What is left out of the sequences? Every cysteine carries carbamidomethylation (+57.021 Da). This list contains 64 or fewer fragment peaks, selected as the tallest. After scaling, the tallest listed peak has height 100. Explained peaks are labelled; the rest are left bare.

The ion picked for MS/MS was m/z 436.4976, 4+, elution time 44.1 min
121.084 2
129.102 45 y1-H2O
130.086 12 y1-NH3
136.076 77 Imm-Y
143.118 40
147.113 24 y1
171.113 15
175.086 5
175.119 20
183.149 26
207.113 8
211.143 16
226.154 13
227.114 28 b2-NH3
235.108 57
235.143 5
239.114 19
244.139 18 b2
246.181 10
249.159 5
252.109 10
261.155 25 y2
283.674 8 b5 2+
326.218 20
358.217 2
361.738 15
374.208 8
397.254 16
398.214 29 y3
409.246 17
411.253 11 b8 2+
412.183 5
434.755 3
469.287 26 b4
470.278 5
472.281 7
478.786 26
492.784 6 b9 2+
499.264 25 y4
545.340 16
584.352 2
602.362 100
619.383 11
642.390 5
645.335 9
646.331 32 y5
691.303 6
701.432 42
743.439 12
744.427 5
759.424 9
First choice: SRPKPLAAYLFTHNK - 99%
Modifications: none
Theoretical neutral mass: 1741.9628 Da
Matched intensity: 38%
Cleavages seen: 10 of 14
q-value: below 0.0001
Precursor neutral mass: 1741.961 Da

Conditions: Species sampled: Arabidopsis thaliana. Conditions of this sample: strain: Col-0; material: roots; treatment: naphthyl acetic acid; dose: 5 µM; time: 3 days after treatment (17 days growth); medium: 0.3x Murashige and Skoog, 1% sucrose, liquid; extract: anti-GFP co-immunoprecipitation of crosslinked microsomes. Proteins were proteolysed with trypsin. Measurements were performed with Q Exactive as the instrument.